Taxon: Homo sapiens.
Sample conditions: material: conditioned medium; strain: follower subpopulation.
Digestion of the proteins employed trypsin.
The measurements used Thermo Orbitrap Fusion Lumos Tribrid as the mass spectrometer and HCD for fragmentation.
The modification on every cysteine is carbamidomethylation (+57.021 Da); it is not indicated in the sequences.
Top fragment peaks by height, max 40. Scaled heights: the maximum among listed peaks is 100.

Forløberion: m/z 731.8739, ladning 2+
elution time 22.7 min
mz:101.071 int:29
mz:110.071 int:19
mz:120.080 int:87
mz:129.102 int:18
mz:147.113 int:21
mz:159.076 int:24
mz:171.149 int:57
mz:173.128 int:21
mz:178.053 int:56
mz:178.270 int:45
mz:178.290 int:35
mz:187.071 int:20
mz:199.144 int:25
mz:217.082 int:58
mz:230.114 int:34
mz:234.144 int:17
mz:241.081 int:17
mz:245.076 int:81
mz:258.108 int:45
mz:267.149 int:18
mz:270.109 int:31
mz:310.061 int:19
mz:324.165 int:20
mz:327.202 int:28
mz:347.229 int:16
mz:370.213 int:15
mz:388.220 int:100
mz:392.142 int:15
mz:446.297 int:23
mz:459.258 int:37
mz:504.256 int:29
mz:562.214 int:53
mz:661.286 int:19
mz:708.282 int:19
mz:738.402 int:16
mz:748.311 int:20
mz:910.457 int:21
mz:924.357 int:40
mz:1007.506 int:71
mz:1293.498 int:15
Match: VVQEPGDYEVSIK
Match confidence: very strong, 99%
Mods: none; Chemical formula: C65H103N15O23; Theoretical neutral mass: 1461.7351 Da; Bond coverage: 8 of 12; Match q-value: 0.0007; Organism: Homo sapiens; Neutral mass: 1461.733 Da; Specificity: one end was not made by the enzyme; Order taken from the database: G6-D7, Y8-E9, S11-I12
Peaks accounted for:
147.113	y1
347.229	y3
446.297	y4
738.402	y6
910.457	y8
1007.506	y9
504.256	y9++
199.144	b2
327.202	b3
129.102	y1-H2O
171.149	a2
270.109	internal-PGD
562.214	internal-PGDYE
661.286	internal-PGDYEV
101.071	imm. Q